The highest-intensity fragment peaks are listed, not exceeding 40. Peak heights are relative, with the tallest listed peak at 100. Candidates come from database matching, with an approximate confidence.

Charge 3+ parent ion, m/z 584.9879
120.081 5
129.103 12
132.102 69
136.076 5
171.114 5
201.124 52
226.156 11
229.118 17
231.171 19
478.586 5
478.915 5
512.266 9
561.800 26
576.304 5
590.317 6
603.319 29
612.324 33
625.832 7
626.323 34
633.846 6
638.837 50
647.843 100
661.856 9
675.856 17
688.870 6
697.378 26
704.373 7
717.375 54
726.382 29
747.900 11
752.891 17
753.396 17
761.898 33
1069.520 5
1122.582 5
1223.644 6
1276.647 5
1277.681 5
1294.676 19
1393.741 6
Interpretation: DIPKSVRPNDEVTAVL, 90%
Chemical formula: C76H129N21O26 | Monoisotopic mass: 1751.9418 Da | Explained intensity: 51% | Bonds covered: 7 of 15 | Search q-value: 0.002 | Source protein: Prolactin-inducible protein (PIP, P12273) | Residues: 41-56 | Protein's organism: Homo sapiens | Precursor neutral mass: 1751.942 Da
Peak assignments: {"y1+": 132.102, "int AV": 171.114, "a2+": 201.124, "int PK": 226.156, "b2+": 229.118, "y2+": 231.171, "b10++": 561.800, "b11++": 626.323, "b12++": 675.856, "b13-H2O++": 717.375, "b13++": 726.382, "b14-H2O++": 752.891, "b14-H2O++ M+1": 753.396, "b14++": 761.898, "b10+": 1122.582}

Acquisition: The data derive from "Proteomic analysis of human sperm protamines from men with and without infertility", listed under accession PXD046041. The sample was prepared from Homo sapiens. Sample conditions: material: sperm; extract: acid-extracted protamines, gel bands of protamine 1 and 2. Digested with chymotrypsin. Data acquired on Orbitrap Fusion Lumos.